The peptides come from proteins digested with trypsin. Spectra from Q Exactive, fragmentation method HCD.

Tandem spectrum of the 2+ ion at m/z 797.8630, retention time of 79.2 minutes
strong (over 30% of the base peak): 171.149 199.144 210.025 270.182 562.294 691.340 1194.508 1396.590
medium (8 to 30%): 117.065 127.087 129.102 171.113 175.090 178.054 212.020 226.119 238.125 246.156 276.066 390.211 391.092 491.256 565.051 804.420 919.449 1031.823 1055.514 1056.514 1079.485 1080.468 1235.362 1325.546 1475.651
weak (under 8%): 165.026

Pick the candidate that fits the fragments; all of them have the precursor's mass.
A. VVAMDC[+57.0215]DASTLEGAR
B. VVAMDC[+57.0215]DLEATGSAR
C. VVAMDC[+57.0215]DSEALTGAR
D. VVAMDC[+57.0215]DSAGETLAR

(B)
b and y ions with a match: 9 for A, 13 for B, 9 for C and 9 for D.

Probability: 99%
Matched peaks: 199.144: b2, 171.149: a2, 1194.508: y11, 1396.590: y13, 270.182: b3, 562.294: y6, 691.340: y7, 1325.546: y12, 919.449: y9, 804.420: y8, 491.256: y5, 390.211: y4, 1079.485: y10, 391.092: internal DC[+57.0215]D, 276.066: internal DC[+57.0215], 171.113: internal VA, 246.156: y2